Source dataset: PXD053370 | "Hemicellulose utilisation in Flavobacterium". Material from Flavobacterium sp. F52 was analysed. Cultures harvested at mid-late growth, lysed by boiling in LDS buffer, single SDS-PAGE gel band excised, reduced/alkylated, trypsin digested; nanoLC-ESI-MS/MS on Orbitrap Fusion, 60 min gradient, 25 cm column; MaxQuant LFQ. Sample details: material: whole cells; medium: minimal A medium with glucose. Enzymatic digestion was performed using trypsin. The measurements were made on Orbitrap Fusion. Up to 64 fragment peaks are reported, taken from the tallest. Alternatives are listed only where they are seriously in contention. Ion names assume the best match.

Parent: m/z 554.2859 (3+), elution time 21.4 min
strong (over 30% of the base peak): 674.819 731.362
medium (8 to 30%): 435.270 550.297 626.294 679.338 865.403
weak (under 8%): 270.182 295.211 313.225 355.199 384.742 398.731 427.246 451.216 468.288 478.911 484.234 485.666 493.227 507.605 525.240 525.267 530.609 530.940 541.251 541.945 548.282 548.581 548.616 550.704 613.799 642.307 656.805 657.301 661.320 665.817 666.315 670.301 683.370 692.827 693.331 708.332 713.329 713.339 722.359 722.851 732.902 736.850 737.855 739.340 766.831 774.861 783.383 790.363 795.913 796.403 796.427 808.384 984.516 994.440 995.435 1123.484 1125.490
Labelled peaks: {"435.270": "y3 +FLR", "550.297": "y4 +D", "679.338": "y5 +E", "808.384": "y6 +E", "865.403": "y7 +G", "994.440": "y8 +E", "1123.484": "y9 +E", "626.294": "y10 2+ +K", "674.819": "y11 2+ +P", "731.362": "y12 2+ +I", "530.609": "y13 3+ +K", "313.225": "b3 +AKI", "398.731": "b7 2+", "427.246": "b8 2+ +G", "613.799": "b11 2+ +EED", "661.320": "y5-H2O", "790.363": "y6-H2O", "665.817": "y11-H2O 2+", "666.315": "y11-NH3 2+", "722.359": "y12-H2O 2+", "722.851": "y12-NH3 2+", "295.211": "b3-H2O", "548.282": "prec-H2O 3+", "548.616": "prec-NH3 3+", "355.199": "int(PKE)", "670.301": "int(PKEEGE)", "530.940": "y13 3+ isotope"}
Putative peptide: AKIPKEEGEEDFLR
Posterior probability: 0.99
PTMs: none
Elemental formula: C73H117N19O25
Precursor error: -6.6 ppm
Cleavages seen: 11 of 13
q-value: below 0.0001